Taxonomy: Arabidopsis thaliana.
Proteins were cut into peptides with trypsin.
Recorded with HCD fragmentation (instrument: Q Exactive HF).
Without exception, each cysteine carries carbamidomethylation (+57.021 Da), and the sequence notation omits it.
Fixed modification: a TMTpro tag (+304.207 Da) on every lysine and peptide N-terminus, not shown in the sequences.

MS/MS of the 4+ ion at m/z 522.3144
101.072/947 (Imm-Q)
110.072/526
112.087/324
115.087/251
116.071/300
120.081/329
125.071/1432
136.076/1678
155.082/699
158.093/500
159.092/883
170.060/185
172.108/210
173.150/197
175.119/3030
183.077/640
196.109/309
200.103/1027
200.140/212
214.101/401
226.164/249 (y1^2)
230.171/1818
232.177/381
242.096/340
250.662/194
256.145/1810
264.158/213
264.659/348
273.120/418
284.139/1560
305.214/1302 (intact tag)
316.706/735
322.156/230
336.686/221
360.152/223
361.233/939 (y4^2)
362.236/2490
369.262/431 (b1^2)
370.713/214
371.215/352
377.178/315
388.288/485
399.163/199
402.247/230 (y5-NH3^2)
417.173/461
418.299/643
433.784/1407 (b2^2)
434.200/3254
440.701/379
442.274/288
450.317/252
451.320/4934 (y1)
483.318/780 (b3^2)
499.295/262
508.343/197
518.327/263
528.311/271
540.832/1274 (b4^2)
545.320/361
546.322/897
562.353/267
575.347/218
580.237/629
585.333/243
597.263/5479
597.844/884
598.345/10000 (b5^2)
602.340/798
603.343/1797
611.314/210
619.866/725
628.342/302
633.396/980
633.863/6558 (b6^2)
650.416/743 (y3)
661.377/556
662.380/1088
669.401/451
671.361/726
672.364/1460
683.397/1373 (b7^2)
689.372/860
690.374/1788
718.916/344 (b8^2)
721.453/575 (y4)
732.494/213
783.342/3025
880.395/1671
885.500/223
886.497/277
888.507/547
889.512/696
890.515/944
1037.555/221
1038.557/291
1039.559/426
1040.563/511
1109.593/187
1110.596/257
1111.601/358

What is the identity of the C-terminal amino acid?
K (lysine).

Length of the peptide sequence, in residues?
11 residues.

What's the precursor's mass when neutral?
Take the m/z, subtract 1.00728, multiply what remains by 4, and you get 2085.228 Da.

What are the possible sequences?
  KEVDDAVAQAK, probability 99%

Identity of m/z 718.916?
m/z 718.916 corresponds to b8^2, i.e. the first 8 residues (KEVDDAVA), charge 2+.

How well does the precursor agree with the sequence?
The theoretical m/z is 522.3136, which gives an error of +1.6 ppm.

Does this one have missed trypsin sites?
Cleavage was missed after K1, for a total of 1.